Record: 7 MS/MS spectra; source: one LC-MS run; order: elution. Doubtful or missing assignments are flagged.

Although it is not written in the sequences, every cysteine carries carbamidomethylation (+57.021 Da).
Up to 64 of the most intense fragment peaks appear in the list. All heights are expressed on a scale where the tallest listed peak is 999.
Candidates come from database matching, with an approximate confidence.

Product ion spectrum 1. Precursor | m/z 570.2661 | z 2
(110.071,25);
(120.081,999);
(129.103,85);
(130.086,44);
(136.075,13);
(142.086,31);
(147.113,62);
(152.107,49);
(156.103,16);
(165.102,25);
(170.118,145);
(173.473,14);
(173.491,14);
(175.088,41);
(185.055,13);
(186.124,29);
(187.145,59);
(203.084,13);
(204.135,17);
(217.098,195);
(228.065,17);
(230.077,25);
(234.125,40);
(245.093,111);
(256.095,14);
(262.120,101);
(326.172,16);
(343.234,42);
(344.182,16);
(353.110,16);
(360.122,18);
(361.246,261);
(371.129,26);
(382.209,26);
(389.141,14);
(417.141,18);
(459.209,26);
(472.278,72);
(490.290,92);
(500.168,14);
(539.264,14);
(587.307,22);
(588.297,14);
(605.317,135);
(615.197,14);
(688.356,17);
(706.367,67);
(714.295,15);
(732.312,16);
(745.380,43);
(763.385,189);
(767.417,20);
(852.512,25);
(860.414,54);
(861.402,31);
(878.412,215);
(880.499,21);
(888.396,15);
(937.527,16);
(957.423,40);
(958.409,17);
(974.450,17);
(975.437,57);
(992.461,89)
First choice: FNDGTDEK[+86.0368]K, high
Calculated monoisotopic mass: 1138.5142 Da; Source protein: ATP synthase F(1) complex subunit alpha, mitochondrial (Atp5f1a, Q03265); Protein positions: 232-240
Identified fragments:
immonium F	120.081
y1-18	129.103
y1-17	130.086
y1	147.113
int. ND	230.077
a2	234.125
b2-17	245.093
b2	262.120
int. EK[+86.0368]-18	326.172
y2-18	343.234
int. EK[+86.0368]	344.182
b3-17	360.122
y2	361.246
b4-17	417.141
int. DEK[+86.0368]	459.209
y3-18	472.278
y3	490.290
y4-18	587.307
y4-17	588.297
y4	605.317
y5-18	688.356
y5	706.367
y6-18	745.380
y6	763.385
y7-18	860.414
y7	878.412
y8-18	974.450
y8-17	975.437
y8	992.461

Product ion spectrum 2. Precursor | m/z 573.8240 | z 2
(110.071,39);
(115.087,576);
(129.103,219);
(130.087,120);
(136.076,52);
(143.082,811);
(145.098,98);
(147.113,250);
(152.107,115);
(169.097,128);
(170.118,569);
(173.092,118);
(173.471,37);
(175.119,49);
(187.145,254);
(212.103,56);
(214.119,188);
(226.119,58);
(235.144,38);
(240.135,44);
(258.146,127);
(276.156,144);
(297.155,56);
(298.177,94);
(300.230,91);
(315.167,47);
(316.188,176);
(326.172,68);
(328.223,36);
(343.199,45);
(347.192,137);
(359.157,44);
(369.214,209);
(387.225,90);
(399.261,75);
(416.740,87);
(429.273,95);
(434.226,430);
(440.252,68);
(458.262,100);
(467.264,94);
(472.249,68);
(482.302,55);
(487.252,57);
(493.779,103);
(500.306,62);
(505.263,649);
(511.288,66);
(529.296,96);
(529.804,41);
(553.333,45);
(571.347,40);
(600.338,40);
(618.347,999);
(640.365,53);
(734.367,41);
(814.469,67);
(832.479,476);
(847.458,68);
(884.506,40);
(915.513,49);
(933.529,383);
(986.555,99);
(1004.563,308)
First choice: AAATK[+86.0368]LASAEK, high
Calculated monoisotopic mass: 1145.6292 Da; Source protein: Rho GTPase-activating protein 35 (Arhgap35, Q91YM2); Protein positions: 120-130
Identified fragments:
a2	115.087
y1-18	129.103
y1-17	130.087
b2	143.082
int. AT-28	145.098
y1	147.113
int. AT	173.092
b3	214.119
y2-18	258.146
y2	276.156
b4-18	297.155
int. TK[+86.0368]-18	298.177
int. K[+86.0368]L-28	300.230
b4	315.167
int. TK[+86.0368]	316.188
int. K[+86.0368]L	328.223
int. LASA	343.199
y3	347.192
int. ASAE	359.157
int. ATK[+86.0368]-18	369.214
int. ATK[+86.0368]	387.225
int. K[+86.0368]LA	399.261
y7^2	416.740
int. TK[+86.0368]L	429.273
y4	434.226
y8-18^2	458.262
y8^2	467.264
y5-18	487.252
y9-18^2	493.779
int. ATK[+86.0368]L	500.306
y5	505.263
b5-18	511.288
b5	529.296
y6-18	600.338
y6	618.347
y7-18	814.469
y7	832.479
y8-18	915.513
y8	933.529
y9-18	986.555
y9	1004.563

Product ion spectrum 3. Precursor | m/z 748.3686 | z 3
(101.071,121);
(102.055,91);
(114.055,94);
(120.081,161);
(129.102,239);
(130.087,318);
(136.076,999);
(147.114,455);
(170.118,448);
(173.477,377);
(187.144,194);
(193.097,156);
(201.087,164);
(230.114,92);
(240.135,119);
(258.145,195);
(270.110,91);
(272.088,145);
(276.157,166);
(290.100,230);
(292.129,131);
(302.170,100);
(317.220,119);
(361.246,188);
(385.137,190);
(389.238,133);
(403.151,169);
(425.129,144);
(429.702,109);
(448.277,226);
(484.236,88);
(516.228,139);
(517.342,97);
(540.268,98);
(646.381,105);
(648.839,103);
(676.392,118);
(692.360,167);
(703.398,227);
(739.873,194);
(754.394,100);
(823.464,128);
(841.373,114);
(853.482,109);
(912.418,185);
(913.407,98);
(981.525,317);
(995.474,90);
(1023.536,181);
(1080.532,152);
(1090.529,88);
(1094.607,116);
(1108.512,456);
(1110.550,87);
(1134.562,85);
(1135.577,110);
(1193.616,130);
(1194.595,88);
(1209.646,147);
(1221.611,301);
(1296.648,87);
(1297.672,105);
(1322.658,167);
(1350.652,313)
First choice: QTIENSQGAYQEAFDISK[+86.0368]K, low
Identified fragments:
a1	101.071
immonium E	102.055
immonium F	120.081
y1-18	129.102
y1-17	130.087
immonium Y	136.076
y1	147.114
b2	230.114
int. GAY	292.129
y2	361.246
y3	448.277
y10-18^2	648.839
y5	676.392
y6	823.464
b8-17	841.373
b9-17	912.418
y8	1023.536
y9-17	1134.562
y10-18	1296.648

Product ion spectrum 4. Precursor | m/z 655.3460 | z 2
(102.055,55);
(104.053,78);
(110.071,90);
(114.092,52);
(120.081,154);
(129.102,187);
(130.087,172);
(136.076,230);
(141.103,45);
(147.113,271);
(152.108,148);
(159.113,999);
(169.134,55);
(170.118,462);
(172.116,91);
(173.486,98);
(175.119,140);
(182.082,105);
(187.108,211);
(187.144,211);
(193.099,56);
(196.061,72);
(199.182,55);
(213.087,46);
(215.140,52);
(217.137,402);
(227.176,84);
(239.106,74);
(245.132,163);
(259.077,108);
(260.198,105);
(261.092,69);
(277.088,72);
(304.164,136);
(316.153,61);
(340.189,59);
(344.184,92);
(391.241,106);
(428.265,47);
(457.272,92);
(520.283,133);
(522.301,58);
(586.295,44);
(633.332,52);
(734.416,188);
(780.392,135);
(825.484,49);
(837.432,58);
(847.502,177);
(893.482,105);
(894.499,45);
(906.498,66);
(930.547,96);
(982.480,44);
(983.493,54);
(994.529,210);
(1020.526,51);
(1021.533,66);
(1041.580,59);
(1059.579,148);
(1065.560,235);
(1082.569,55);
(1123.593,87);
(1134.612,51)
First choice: MLATLFK[+86.0368]DER, high
Calculated monoisotopic mass: 1308.6748 Da; Source protein: COP9 signalosome complex subunit 4 (Cops4, O88544); Protein positions: 245-254
Identified fragments:
immonium E	102.055
immonium M	104.053
immonium F	120.081
y1	175.119
a2	217.137
b2	245.132
y2	304.164
y4	633.332
y5	780.392
y6	893.482
y7	994.529
y8	1065.560

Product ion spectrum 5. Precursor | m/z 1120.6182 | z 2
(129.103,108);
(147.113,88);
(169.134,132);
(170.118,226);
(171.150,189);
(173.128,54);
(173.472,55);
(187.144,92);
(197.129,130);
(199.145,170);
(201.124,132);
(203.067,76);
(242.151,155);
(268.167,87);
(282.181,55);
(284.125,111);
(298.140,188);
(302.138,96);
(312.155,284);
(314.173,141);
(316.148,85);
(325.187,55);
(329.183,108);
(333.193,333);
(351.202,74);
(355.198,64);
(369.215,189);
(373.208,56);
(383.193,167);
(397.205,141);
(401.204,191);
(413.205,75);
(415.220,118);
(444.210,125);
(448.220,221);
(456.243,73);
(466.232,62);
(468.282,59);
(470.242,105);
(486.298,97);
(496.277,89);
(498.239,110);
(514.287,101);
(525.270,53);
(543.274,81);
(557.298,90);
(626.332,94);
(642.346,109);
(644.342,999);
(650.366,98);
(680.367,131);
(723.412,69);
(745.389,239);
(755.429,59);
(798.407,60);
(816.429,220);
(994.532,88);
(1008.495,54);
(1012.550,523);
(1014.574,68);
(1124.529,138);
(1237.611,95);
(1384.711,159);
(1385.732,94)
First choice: VVDSLQLTGTK[+86.0368]PVATPVDWK, high
Calculated monoisotopic mass: 2239.2100 Da; Source protein: Peroxiredoxin-6 (Prdx6, O08709); Protein positions: 163-182
Identified fragments:
y1-18	129.103
y1	147.113
int. PV-28	169.134
a2	171.150
int. SL-28	173.128
int. PV	197.129
b2	199.145
int. SL	201.124
int. DS	203.067
int. LQ	242.151
int. PVA	268.167
int. VDS-18	284.125
int. VDS	302.138
int. PVD	312.155
b3	314.173
int. SLQ	329.183
y2	333.193
int. PVAT	369.215
a4	373.208
b4-18	383.193
b4	401.204
int. TPVD	413.205
int. VDSL	415.220
int. DSLQ	444.210
y3	448.220
b5-18	496.277
int. PVDW	498.239
b5	514.287
y5-18	626.332
b6	642.346
y5	644.342
y6	745.389
b7	755.429
y7	816.429
y9-18	994.532
y9	1012.550

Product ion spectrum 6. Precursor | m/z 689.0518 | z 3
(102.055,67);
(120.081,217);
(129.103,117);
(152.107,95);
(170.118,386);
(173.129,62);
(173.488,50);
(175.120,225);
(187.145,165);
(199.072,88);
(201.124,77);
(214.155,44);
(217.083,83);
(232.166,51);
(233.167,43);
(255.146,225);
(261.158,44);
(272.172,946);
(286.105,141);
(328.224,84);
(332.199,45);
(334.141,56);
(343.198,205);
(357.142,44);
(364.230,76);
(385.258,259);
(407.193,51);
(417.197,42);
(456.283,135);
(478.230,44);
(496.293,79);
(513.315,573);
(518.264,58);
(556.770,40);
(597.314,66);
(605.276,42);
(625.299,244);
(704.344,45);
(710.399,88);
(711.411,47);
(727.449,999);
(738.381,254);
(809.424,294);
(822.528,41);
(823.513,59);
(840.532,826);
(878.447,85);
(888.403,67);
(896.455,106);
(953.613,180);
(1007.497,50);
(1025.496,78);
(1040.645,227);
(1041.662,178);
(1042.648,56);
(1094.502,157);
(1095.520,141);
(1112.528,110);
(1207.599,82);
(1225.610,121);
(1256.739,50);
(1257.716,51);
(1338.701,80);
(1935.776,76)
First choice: KYDAFLASESLIK[+86.0368]QIPR, high
Calculated monoisotopic mass: 2064.1255 Da; Source protein: Large ribosomal subunit protein uL1 (Rpl10a, P53026); Protein positions: 106-122
Identified fragments:
immonium E	102.055
immonium F	120.081
int. SL-28	173.129
y1	175.120
int. SE-18	199.072
int. SL	201.124
int. SE	217.083
int. FL-28	233.167
y2-17	255.146
int. FL	261.158
y2	272.172
int. IK[+86.0368]	328.224
int. AFL	332.199
int. DAF	334.141
int. K[+86.0368]Q	343.198
y5^2	364.230
y3	385.258
b3	407.193
int. SESL	417.197
int. IK[+86.0368]Q	456.283
b4	478.230
y4-17	496.293
y4	513.315
b10^2	556.770
b5	625.299
y5	727.449
b6	738.381
b7	809.424
y6-17	823.513
y6	840.532
b8-18	878.447
b8	896.455
y7	953.613
b9-18	1007.497
b9	1025.496
y8	1040.645
b10-18	1094.502
b10	1112.528
b11-18	1207.599
b11	1225.610
y10	1256.739
b12	1338.701

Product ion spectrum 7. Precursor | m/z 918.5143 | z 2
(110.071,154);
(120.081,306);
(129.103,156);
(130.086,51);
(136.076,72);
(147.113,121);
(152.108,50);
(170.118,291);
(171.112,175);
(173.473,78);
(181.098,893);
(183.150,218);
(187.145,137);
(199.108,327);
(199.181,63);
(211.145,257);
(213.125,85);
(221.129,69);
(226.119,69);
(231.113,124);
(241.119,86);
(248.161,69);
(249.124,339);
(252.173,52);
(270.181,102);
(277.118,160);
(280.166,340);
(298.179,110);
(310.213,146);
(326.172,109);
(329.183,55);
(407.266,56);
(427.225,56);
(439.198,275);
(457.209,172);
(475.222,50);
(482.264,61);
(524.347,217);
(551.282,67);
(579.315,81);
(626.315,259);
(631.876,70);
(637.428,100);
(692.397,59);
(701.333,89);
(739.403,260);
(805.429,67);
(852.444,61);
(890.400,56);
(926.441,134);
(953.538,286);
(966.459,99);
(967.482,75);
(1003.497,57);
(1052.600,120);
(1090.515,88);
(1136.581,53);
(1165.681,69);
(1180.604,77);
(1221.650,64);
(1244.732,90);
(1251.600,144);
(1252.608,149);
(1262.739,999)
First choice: EFPTVPLVK[+86.0368]LGSSFTK, high
Calculated monoisotopic mass: 1835.0081 Da; Source protein: UTP--glucose-1-phosphate uridylyltransferase (Ugp2, Q91ZJ5); Protein positions: 423-438
Identified fragments:
immonium F	120.081
y1-18	129.103
y1-17	130.086
y1	147.113
y2	248.161
a2	249.124
b2	277.118
int. PTV-18	280.166
int. PTV	298.179
int. VPL	310.213
b4-18	457.209
b4	475.222
y4	482.264
int. PLVK[+86.0368]	524.347
y5-18	551.282
y6	626.315
y11^2	631.876
int. PLVK[+86.0368]L	637.428
y7	739.403
y8	953.538
y9	1052.600
y10	1165.681
y11-18	1244.732
y11	1262.739

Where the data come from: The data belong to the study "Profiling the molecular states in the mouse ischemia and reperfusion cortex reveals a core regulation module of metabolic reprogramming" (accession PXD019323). Organism(s): Mus musculus. The study examines how lactate accumulating during the ischemia stage of ischemic stroke affects brain injury through protein lysine lactylation. Label-free proteome and lactylproteome profiling compared mouse ischemic cortex from sham mice, mice after 6 h ischemia, and mice after 1.5 h ischemia plus 24 h reperfusion, with three replicates per group. Digested with trypsin. Fragmentation: HCD; instrument: Q Exactive Plus.